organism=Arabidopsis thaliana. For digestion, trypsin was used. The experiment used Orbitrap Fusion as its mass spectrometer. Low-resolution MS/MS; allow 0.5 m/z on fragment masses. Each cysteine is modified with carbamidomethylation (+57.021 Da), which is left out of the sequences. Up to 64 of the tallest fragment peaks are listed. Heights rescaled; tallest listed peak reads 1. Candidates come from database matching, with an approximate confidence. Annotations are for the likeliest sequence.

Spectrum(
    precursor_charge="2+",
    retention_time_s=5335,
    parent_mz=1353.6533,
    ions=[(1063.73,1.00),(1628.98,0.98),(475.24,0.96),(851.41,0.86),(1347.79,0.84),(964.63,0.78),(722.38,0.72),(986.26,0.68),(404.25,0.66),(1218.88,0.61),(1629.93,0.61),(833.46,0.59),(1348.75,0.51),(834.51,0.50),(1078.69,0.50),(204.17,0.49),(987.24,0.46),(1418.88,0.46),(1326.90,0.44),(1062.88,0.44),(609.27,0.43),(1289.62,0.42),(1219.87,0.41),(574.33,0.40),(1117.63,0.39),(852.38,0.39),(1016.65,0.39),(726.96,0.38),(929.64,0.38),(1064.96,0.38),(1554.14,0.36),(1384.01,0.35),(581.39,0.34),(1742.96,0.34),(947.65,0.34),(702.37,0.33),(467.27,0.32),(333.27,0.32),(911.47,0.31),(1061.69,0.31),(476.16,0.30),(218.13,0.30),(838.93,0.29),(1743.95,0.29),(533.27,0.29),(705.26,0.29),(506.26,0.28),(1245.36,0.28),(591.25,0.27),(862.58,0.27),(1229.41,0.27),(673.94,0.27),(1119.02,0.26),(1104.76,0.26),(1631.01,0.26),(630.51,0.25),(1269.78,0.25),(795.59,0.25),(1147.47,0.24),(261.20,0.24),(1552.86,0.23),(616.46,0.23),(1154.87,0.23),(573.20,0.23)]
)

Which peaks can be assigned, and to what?
218.13 y2; 333.27 y3; 404.25 y4; 475.24 y5; 574.33 y6; 929.64 y9; 1117.63 y11; 1218.88 y12; 1347.79 y13; 1418.88 y14; 1628.98 y16; 1742.96 y17; 609.27 b5; 722.38 b6; 851.41 b7; 964.63 b8; 1078.69 b9; 591.25 b5-H2O; 705.26 b6-NH3; 833.46 b7-H2O; 1147.47 a10; 476.16 y5 isotope; 852.38 b7 isotope; 1219.87 y12 isotope; 1348.75 y13 isotope; 1629.93 y16 isotope; 1743.95 y17 isotope

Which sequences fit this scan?
1) TDCTMLEINPLAETSTNQLVAADAK: 99%

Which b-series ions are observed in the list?
b5, b6, b7, b8 and b9.

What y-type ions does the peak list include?
y2, y3, y4, y5, y6, y9, y11, y12, y13, y14, y16 and y17.